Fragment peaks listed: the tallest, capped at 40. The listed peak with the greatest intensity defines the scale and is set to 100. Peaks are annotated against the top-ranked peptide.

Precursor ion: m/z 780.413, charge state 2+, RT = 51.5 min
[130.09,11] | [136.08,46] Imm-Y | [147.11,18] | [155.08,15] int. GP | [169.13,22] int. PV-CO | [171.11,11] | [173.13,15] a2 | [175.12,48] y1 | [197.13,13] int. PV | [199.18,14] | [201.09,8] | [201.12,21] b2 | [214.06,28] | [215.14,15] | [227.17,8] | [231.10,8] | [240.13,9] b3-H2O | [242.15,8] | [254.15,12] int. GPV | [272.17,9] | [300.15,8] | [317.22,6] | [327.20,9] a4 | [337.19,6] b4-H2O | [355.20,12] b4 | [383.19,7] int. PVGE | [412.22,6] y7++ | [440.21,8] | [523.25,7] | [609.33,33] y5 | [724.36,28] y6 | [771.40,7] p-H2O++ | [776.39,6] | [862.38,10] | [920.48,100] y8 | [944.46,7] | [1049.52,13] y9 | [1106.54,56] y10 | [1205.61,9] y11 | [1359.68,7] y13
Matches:
1. VTGPVGEPVDSYLAR (90%)
PTMs: none | Theoretical neutral mass: 1558.7991 Da | Share of listed intensity explained: 72% | Bonds covered: 9 of 14 | Precursor neutral mass: 1558.811 Da | Residues whose order the peaks leave open: V1-T2, G3-P4, S11-A14

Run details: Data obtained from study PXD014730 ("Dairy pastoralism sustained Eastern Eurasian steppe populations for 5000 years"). Ancient dental calculus from individuals at archaeological sites in the Eastern Eurasian steppe was analysed by shotgun proteomics to detect dietary milk proteins. The aim was to date the onset of ruminant and horse dairying across about 5000 years. The sample: organism: Homo sapiens (ancient); material: dental calculus; extract: demineralized, SP3 protein extraction. Digestion of the proteins employed trypsin. Instrument for these spectra: Q Exactive.